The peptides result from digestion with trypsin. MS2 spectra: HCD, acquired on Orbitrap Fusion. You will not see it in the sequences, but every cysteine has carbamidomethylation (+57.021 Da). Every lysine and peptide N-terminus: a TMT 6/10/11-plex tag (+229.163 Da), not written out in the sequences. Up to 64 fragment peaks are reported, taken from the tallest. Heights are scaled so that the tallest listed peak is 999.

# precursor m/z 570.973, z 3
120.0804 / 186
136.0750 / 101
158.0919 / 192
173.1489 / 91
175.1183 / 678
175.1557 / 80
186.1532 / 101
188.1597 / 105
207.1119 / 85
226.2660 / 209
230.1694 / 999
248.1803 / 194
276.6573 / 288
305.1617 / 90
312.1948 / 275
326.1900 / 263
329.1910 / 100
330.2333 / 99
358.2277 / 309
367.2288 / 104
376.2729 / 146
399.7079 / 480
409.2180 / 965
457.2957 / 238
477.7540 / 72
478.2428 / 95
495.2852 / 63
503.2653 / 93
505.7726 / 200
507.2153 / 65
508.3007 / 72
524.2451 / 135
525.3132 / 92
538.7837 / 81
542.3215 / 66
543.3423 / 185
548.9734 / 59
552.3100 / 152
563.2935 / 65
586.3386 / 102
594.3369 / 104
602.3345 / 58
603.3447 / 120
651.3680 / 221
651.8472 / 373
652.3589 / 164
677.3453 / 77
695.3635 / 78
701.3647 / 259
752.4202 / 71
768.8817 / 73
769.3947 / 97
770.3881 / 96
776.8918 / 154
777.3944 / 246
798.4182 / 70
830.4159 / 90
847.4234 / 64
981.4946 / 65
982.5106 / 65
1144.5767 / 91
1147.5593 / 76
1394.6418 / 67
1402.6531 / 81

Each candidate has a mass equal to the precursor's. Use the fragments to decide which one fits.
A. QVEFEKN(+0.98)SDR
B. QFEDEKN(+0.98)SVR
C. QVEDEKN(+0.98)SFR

Result: C, QVEDEKN(+0.98)SFR. Series b and y, matched ions: 6 for A, 3 for B and 13 for C.

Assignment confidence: very strong
Peak labels: 120.0804 immonium F | 158.0919 y1-NH3 | 175.1183 y1 | 230.1694 intact tag | 305.1617 y2-NH3 | 330.2333 a1 | 358.2277 b1 | 409.2180 y3 | 457.2957 b2 | 505.7726 y6^2 | 507.2153 y4-NH3 | 524.2451 y4 | 563.2935 y7^2 | 586.3386 b3 | 594.3369 b6^2 | 602.3345 internal DEK | 651.8472 b7^2 | 677.3453 y9^2 | 695.3635 b8^2 | 701.3647 b4